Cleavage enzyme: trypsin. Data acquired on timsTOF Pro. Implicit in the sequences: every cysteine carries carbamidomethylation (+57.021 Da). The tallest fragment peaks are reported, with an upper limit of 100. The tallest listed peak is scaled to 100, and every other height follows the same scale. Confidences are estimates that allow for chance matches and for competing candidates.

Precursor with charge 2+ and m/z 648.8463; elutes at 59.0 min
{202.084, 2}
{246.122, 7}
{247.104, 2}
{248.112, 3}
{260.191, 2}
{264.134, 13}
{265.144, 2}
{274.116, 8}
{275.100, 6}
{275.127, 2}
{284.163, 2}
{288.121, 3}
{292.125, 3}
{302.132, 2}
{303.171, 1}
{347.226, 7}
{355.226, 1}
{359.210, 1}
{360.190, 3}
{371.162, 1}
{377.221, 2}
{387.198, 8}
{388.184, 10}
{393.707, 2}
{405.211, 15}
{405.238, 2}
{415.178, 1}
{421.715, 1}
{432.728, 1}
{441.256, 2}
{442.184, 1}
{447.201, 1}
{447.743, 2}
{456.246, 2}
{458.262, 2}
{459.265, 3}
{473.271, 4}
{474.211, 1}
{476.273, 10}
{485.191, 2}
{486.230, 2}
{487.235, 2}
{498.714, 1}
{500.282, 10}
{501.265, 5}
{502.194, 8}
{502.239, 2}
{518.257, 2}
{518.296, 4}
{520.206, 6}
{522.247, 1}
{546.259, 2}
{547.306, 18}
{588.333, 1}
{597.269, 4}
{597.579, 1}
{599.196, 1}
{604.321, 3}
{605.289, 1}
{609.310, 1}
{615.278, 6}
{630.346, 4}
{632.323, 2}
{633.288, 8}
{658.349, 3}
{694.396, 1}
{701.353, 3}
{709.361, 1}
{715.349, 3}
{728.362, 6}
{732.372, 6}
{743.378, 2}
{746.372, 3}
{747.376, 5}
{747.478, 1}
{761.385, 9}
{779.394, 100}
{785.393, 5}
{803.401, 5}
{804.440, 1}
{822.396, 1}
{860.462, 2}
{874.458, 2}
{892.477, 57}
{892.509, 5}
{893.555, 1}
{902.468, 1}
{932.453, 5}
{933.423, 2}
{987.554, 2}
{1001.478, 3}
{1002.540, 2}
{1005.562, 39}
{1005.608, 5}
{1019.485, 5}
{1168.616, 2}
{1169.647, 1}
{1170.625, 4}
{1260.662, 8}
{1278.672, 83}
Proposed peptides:
* QYLIMTAESIK	firm, 99%
Modifications: none; Molecular formula: C58H97N13O18S; Mass error: -1.1 ppm; Matched intensity: 59%; Backbone bonds with an ion: 7 of 10; Measured neutral mass: 1295.678 Da; Residues the ladder does not order: M5-T6, S9-K11
Fragment annotation: 347.226 y3, 476.273 y4, 547.306 y5, 779.394 y7, 892.477 y8, 1005.562 y9, 1168.616 y10, 292.125 b2, 405.211 b3, 518.296 b4, 458.262 y4-H2O, 630.346 y6-H2O, 761.385 y7-H2O, 874.458 y8-H2O, 987.554 y9-H2O, 274.116 b2-H2O, 275.100 b2-NH3, 387.198 b3-H2O, 388.184 b3-NH3, 500.282 b4-H2O, 501.265 b4-NH3, 732.372 b6-H2O, 803.401 b7-H2O, 932.453 b8-H2O, 1019.485 b9-H2O, 264.134 a2, 377.221 a3, 288.121 AES internal, 302.132 TAE internal, 459.265 LIMT internal